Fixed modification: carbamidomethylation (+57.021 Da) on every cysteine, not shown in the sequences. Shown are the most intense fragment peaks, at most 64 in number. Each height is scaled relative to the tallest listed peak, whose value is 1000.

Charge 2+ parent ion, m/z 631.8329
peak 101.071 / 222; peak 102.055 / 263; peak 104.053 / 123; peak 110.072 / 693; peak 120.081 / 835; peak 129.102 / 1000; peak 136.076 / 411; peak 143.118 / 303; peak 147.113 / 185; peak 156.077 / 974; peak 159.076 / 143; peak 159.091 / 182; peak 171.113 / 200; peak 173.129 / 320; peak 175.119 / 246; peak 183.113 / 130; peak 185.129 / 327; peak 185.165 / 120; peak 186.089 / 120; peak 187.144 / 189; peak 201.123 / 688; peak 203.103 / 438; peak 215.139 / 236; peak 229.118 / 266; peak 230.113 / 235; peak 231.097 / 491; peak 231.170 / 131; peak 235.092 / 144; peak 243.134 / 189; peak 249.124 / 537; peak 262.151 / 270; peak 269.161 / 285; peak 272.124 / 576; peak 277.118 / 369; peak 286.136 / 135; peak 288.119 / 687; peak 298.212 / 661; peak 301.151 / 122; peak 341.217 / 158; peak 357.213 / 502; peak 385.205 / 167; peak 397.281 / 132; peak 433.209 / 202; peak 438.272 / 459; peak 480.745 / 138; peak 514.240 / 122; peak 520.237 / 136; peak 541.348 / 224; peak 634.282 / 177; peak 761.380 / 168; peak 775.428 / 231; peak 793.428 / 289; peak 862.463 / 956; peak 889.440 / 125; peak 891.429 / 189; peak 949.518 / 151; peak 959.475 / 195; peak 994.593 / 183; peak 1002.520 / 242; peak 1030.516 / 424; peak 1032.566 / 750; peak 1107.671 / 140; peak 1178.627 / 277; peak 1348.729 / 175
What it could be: {"TEGISTSDIIAR": "fairly confident"}
Chemical formula: C52H91N15O21; Monoisotopic mass: 1261.6514 Da; Explained intensity: 20%; Precursor neutral mass: 1261.651 Da; Residues whose order the peaks leave open: T1-E2, T6-A11
Marked peaks: 102.06: E immonium; 175.12: y1; 203.10: a2; 231.10: b2; 288.12: b3; 775.43: y7; 862.46: y8; 1032.57: y10

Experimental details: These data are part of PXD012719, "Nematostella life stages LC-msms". The sample analysed here came from Nematostella vectensis. The sample was digested using trypsin. Spectra from Q Exactive. Fragments with a clear isotope pattern were recalculated as singly charged ions.